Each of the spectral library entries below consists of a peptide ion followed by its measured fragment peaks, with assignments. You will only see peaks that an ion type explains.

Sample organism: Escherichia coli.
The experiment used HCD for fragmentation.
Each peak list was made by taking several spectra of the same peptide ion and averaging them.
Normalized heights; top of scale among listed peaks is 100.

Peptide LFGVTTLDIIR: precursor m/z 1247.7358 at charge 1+
86.097 6 imm L/I
112.087 3 imm R-NH3
120.082 2 imm F
175.105 1 int TT-CO
175.119 67 y1
203.102 1 int TT
261.160 5 b2
288.203 10 y2
318.183 8 b3
330.168 2 int TLD
389.257 5 a4
401.286 100 y3
405.217 2 int FGVT
417.251 5 b4
431.216 7 int TTLD
443.252 5 int TLDI
516.312 9 y4
601.335 6 b6-H2O
612.380 1 y5-NH3
619.343 2 b6
629.400 3 y5
714.424 3 b7-H2O
730.446 3 y6
732.428 2 b7
814.471 1 y7-NH3
829.445 7 b8-H2O
847.452 13 b8
930.561 2 y8
942.537 2 b9-H2O
960.542 6 b9
987.584 4 y9
1229.724 17 parent-H2O
1230.699 9 parent-NH3
ID confidence: 99%

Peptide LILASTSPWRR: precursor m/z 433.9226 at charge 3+
112.087 8 imm R-NH3
131.082 9 int AS-CO
157.133 19 int LA-CO
158.092 4 y1-NH3
159.076 10 int AS
175.119 38 y1
185.128 14 int LA
199.180 78 a2
227.175 23 b2
299.166 3 y4-NH3(2+)
307.679 4 y4(2+)
351.197 3 y5(2+)
401.720 3 y6(2+)
445.235 14 y7(2+)
480.754 32 y8(2+)
500.276 2 y3-NH3
528.289 7 y9-H2O(2+)
537.296 100 y9(2+)
593.838 12 y10(2+)
597.326 8 y4-NH3
614.352 4 y4
684.357 5 y5-NH3
785.405 3 y6-NH3
872.437 8 y7-NH3
943.473 4 y8-NH3
ID confidence: 99%

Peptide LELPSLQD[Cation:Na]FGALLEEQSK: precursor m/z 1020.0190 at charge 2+
101.071 8 imm Q
102.055 7 imm E
120.081 9 imm F
129.102 17 y1-H2O
130.087 10 y1-NH3
147.113 15 y1
157.097 8 int PS-CO
167.082 9 int PS-H2O
183.150 6 int LP-CO
185.092 17 int PS
211.144 6 int LP
215.139 58 a2
216.136 6 y2-H2O
234.145 27 y2
243.134 100 b2
258.109 4 int EQ
344.193 10 y3-H2O
345.177 14 y3-NH3
356.219 7 b3
362.204 7 y3
426.236 6 int PSLQ
473.237 6 y4-H2O
491.247 9 y4
620.290 6 y5
733.372 4 y6
842.414 16 y15(2+)
918.455 10 b8
956.497 7 y9-H2O
1241.571 5 y11-NH3
1258.590 16 y11
1369.632 6 y12-NH3
1386.653 14 y12
1499.742 7 y13
1520.801 8 a14
1548.793 6 b14
1586.768 13 y14
1649.843 8 a15
1665.820 6 y15-H2O
1666.811 6 y15-H2O 13C
1677.849 5 b15
1683.821 34 y15
ID confidence: 99%

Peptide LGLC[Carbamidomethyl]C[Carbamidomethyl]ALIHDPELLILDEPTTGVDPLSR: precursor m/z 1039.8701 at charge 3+
129.102 14 int GV-CO
157.097 17 int GV
171.113 5 b2
175.119 16 y1
199.107 5 int PT
228.134 50 y4-NH3(2+)
229.118 6 int LD
243.133 5 int EL
262.150 6 y2
312.155 12 int VDP
340.187 10 int PEL
472.288 100 y4
521.780 12 y10(2+)
587.313 12 y5
675.293 5 b6
690.325 52 b12(2+)
743.404 17 y7
746.867 53 b13(2+)
788.378 8 b7
803.411 14 b14(2+)
844.451 13 y8
901.464 5 b8
945.503 9 y9
1042.552 86 y10
1153.554 20 b10
1171.594 21 y11
1286.621 36 y12
1379.644 12 b12
1399.705 25 y13
1492.724 13 b13
1512.793 7 y14
1605.817 10 b14
ID confidence: 99%

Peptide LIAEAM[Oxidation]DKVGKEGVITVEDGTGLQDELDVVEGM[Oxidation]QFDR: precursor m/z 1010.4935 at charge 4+
175.119 24 y1
199.181 42 a2
227.176 27 b2
290.146 17 y2
437.215 19 y3
499.224 15 y8(2+)
565.269 19 y4
705.330 22 y6-CH4SO
712.309 12 y5
729.387 15 b14(2+)
769.328 96 y6
834.371 24 y7-CH4SO
885.982 19 b17(2+)
898.370 100 y7
933.441 27 y8-CH4SO
987.509 15 b9
997.438 82 y8
1096.510 21 y9
1115.562 30 b22(2+)
1172.103 24 b23(2+)
1211.535 46 y10
1293.655 13 b25(2+)
1324.619 16 y11
1358.163 19 b26(2+)
1472.227 18 b28(2+)
ID confidence: 99%